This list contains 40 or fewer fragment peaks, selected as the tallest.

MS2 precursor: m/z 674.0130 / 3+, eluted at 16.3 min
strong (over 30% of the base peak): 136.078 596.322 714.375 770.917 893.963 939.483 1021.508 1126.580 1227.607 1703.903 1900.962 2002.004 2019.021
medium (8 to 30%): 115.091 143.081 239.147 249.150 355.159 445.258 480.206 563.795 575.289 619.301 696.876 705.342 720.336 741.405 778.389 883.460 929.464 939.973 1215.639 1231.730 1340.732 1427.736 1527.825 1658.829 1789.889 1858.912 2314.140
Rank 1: AASSYLSLTPEQWKSHKS, very likely, 90%
Mods: none; Molecular formula: C90H138N24O29; Monoisotopic mass: 2019.0062 Da; Error: +5.4 ppm; Intensity explained: 48%; Bonds covered: 8 of 17; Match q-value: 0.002; Source protein: Immunoglobulin lambda constant 3 (IGLC3, P0DOY3); Protein positions: 67-84; Protein's organism: Homo sapiens
Annotated peaks:
1126.580,y9
563.795,y9(2+)
1227.607,y10
1340.732,y11
1427.736,y12
714.375,y12(2+)
770.917,y13(2+)
1703.903,y14
939.483,y16(2+)
143.081,b2
480.206,b5
893.963,b16(2+)
883.460,y7-NH3
575.289,b6-H2O
136.078,imm. Y

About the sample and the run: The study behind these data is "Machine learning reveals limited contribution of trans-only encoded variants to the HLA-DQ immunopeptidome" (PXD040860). Sample species: Homo sapiens. Sample details: run type: fraction series; strain: IHW09023; material: HLA-homozygous B lymphoblastoid cells; medium: RPMI with 15% fetal bovine serum and sodium pyruvate; extract: HLA-DQ-bound peptides (SPVL3 antibody affinity eluate); fraction: RP-HPLC fraction 21. Data were acquired on peptides that had not been treated with a protease. Acquisition was done on TripleTOF 5600.